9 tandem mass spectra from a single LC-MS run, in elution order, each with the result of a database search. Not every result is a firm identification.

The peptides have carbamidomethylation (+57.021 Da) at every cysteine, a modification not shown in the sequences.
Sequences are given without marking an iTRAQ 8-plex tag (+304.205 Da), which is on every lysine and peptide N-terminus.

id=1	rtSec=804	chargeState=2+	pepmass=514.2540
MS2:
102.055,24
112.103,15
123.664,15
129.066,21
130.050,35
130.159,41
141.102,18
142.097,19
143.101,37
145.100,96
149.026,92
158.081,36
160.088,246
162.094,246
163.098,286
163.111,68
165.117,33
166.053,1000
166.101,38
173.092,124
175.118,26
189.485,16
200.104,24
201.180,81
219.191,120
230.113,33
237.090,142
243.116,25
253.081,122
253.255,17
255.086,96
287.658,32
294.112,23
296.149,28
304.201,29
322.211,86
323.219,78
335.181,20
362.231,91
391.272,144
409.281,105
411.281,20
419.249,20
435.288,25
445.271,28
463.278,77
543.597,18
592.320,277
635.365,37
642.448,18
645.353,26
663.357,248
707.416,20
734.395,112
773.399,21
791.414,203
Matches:
  GTEAAGAM(ox) - 99%
Labelled peaks:
102.055: immonium E
129.066: internal AG
166.053: y1
173.092: y2-CH4SO
200.104: internal AAG
230.113: y3-CH4SO
237.090: y2
294.112: y3
362.231: b1
435.288: a2
445.271: b2-H2O
463.278: b2
592.320: b3
635.365: a4
645.353: b4-H2O
663.357: b4
734.395: b5
773.399: b6-H2O
791.414: b6

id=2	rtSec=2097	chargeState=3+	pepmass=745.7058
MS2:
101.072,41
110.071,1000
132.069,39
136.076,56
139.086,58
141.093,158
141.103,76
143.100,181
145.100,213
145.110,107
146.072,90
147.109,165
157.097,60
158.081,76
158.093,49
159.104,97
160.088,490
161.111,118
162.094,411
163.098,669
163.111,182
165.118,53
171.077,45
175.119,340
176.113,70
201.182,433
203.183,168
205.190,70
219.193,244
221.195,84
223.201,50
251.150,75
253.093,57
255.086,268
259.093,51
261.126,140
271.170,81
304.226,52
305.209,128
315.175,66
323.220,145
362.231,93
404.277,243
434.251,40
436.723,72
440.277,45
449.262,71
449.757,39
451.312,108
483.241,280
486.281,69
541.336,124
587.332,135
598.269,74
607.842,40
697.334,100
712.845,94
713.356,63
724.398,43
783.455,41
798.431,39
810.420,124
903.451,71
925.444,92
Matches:
  VHLENMGSHDIVDGNHR isolated at M+1 - 99%
Labelled peaks:
110.071: immonium H
158.093: y1-NH3
175.119: y1
271.170: b2^2+
305.209: intact tag
404.277: b1
449.262: b5^2+
483.241: y4
541.336: b2
598.269: y5
697.334: y6
712.845: b10^2+
783.455: b4
810.420: y7
925.444: y8

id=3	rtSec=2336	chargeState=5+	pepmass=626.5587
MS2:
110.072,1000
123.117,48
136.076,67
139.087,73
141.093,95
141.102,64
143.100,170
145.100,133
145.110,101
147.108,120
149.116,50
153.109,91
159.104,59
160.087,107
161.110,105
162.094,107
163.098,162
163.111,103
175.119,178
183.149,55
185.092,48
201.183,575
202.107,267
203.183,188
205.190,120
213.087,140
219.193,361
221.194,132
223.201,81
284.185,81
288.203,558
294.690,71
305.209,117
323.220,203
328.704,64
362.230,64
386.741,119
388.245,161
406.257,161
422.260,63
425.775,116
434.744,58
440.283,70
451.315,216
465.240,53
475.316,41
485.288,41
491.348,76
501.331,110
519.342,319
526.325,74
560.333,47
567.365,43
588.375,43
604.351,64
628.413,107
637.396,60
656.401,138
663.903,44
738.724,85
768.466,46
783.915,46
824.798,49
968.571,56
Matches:
  TLHPDLGTDKDKEQWK isolated at M+1 - 75%
  something else - 25%
Labelled peaks:
110.072: immonium H
305.209: intact tag
328.704: b3^2+
406.257: b1
434.744: b5^2+
451.315: y1
491.348: a2
501.331: b2-H2O
519.342: b2
628.413: a3
637.396: y2
656.401: b3
663.903: y5^2+
824.798: y13^3+

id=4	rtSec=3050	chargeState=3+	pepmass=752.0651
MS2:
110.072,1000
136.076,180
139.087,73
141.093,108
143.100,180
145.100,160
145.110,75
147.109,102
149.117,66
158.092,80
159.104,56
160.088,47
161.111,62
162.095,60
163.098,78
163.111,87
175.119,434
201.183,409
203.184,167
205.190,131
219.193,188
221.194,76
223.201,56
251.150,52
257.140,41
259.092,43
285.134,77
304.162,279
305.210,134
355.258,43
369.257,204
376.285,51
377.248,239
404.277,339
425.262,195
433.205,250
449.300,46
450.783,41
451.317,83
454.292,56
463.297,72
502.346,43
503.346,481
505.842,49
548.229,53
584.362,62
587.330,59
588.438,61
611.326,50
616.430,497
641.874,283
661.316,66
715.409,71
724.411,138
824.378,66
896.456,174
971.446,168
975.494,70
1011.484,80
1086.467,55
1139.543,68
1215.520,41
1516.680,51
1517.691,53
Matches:
  KTSLEDFYLDEER isolated at M+1 - 99%
Labelled peaks:
136.076: immonium Y
158.092: y1-NH3
175.119: y1
304.162: y2
369.257: b1^2+
433.205: y3
454.292: b3-H2O^2+
463.297: b3^2+
548.229: y4
584.362: b5^2+
641.874: b6^2+
661.316: y5
715.409: b7^2+
824.378: y6
971.446: y7
1086.467: y8
1215.520: y9
1516.680: y12
1517.691: y12 13C

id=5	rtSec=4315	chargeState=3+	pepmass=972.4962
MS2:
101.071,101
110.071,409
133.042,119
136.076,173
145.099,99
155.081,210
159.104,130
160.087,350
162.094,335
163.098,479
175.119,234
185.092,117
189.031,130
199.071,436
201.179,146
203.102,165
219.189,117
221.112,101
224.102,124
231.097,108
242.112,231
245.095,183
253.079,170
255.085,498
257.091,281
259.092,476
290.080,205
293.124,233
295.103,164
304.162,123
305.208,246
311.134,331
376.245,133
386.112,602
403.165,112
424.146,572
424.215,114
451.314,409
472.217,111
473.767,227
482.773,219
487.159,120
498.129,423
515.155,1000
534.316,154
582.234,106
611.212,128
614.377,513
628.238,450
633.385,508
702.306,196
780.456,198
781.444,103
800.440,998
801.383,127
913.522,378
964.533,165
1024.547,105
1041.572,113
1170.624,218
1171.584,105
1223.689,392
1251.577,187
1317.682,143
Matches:
  ATGVFTTLQPGSSIPPYNTEVTETT - 90%
Labelled peaks:
101.071: immonium Q
136.076: immonium Y
203.102: y2-H2O
221.112: y2
376.245: b1
534.316: b3
633.385: b4
780.456: b5
964.533: b7-H2O
1223.689: b9
1251.577: y11

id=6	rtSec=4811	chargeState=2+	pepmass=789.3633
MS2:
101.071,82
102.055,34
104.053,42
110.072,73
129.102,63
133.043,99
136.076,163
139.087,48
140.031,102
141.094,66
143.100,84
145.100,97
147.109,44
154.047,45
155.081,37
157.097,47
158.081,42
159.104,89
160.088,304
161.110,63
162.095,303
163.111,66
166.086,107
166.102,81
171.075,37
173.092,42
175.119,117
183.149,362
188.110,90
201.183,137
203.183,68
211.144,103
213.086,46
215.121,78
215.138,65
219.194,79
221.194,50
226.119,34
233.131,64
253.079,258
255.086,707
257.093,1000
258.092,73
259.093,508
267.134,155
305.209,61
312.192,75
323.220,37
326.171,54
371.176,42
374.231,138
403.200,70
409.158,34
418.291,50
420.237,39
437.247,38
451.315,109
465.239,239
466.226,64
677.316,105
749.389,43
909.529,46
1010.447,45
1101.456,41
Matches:
  CPDYTCPITF - 45%
  something else - 55%
Labelled peaks:
133.043: immonium C(cam)
136.076: immonium Y
166.086: y1
267.134: y2
305.209: intact tag
437.247: a1
465.239: b1
677.316: b3
1101.456: b6

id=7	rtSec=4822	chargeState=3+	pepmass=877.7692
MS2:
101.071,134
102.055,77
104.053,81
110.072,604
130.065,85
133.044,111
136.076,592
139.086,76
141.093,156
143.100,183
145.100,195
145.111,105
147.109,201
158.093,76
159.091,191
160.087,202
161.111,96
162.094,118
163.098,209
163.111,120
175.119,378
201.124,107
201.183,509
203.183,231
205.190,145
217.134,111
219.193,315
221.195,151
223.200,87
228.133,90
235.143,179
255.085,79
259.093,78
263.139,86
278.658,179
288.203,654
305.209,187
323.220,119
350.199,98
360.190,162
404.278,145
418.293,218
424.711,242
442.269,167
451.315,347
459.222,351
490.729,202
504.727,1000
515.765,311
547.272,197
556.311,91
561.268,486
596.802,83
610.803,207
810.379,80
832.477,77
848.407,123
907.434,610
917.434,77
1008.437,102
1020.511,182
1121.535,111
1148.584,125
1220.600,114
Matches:
  HNYECLVYVQLPFMEDLR isolated at M+1 - 98%
Labelled peaks:
101.071: immonium Q
102.055: immonium E
104.053: immonium M
110.072: immonium H
133.044: immonium C(cam)
136.076: immonium Y
158.093: y1-NH3
175.119: y1
228.133: internal VQ
235.143: internal VY-CO
263.139: internal VY
278.658: b2^2+
288.203: y2
305.209: intact tag
360.190: b3^2+
424.711: b4^2+
442.269: b1
504.727: b5^2+
556.311: b2
561.268: b6^2+
610.803: b7^2+
810.379: y6
848.407: b4
907.434: y7
1008.437: b5
1020.511: y8
1121.535: b6
1148.584: y9
1220.600: b7

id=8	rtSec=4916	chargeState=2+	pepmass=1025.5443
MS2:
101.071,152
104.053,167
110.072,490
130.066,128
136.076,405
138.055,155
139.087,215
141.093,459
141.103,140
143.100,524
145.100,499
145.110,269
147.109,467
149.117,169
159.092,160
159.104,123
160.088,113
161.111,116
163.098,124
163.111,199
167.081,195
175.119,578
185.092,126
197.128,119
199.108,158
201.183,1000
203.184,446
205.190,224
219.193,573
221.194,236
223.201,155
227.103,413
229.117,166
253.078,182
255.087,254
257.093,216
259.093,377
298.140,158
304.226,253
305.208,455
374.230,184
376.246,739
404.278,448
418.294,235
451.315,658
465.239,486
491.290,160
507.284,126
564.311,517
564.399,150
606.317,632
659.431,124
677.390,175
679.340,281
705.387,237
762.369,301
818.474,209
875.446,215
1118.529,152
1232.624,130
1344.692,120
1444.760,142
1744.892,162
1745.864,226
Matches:
  WDVLIQQATQCLNR isolated at M+1 - 75%
  something else - 25%
Labelled peaks:
101.071: immonium Q
159.092: immonium W
175.119: y1
491.290: b1
606.317: b2
677.390: a3
705.387: b3
818.474: b4
1118.529: y9
1344.692: y11

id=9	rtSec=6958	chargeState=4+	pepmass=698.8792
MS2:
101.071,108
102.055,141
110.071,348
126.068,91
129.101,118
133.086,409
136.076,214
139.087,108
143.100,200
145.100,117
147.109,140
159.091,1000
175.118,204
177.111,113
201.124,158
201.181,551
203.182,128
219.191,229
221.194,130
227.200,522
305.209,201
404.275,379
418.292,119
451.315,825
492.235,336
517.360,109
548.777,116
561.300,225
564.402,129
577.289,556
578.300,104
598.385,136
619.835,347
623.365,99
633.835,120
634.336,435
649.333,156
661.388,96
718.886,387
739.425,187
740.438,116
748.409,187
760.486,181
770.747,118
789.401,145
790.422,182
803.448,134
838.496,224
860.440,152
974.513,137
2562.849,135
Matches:
  GPEEEHLGILGPVIWAEVGDTIR isolated at M+1 - 90%
Labelled peaks:
102.055: immonium E
110.071: immonium H
159.091: immonium W
175.118: y1
305.209: intact tag
492.235: b6^2+
548.777: b7^2+
561.300: y5
577.289: b8^2+
633.835: b9^2+
634.336: b9^2+ 13C
718.886: b11^2+
789.401: y7
860.440: y8

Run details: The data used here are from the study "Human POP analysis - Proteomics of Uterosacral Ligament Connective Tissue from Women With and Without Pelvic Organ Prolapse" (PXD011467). The biological source of the sample is Homo sapiens. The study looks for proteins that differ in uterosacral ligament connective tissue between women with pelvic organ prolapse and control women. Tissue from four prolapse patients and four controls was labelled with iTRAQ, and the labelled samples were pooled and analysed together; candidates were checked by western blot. Experimental condition: material: uterosacral ligament connective tissue. Enzymatic digestion was performed using trypsin. Spectrometer: Q Exactive.